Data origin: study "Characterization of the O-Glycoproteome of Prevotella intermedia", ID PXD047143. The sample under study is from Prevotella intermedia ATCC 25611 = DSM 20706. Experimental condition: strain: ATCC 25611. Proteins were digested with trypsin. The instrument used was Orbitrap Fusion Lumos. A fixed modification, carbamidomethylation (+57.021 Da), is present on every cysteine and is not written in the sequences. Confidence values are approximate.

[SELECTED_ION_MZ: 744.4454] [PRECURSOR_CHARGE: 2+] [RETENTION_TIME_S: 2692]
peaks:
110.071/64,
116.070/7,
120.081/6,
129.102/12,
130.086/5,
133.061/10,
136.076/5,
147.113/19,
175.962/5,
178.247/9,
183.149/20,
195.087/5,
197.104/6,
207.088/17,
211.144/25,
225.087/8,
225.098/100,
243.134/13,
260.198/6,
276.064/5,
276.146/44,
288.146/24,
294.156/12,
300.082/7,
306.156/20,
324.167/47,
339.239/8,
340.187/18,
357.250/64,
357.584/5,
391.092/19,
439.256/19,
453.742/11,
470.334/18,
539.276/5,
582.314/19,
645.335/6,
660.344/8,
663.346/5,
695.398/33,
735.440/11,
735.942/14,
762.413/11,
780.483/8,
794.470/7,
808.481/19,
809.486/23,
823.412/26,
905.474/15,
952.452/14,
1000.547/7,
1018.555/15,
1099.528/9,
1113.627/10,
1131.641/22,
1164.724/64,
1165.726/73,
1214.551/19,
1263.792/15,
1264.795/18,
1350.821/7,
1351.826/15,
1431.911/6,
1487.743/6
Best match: HSVPLEVE[Methyl]LLPLK
Reliability: 90%
Mods: methylation on E8
Calculated monoisotopic mass: 1486.8759 Da
Share of listed intensity explained: 70%
Precursor neutral mass: 1486.876 Da
Residues the ladder does not order: P4-E6
Annotation:
110.07	immonium H
129.10	y1-H2O
130.09	y1-NH3
147.11	y1
183.15	internal-PL-CO
197.10	a2
207.09	b2-H2O
211.14	internal-PL
225.10	b2
243.13	internal-LE
260.20	y2
306.16	b3-H2O
324.17	b3
339.24	y3-H2O
340.19	internal-PLE
357.25	y3
439.26	internal-VPLE
470.33	y4
582.31	internal-PLEVE[Methyl]
645.34	b6-H2O
663.35	b6
695.40	internal-PLEVE[Methyl]L
735.44	p-H2O++
735.94	p-H2O++ isotope
762.41	b7
905.47	b8
1000.55	b9-H2O
1018.56	b9
1113.63	b10-H2O
1131.64	b10
1164.72	y10
1165.73	y10 isotope
1263.79	y11
1264.80	y11 isotope
1350.82	y12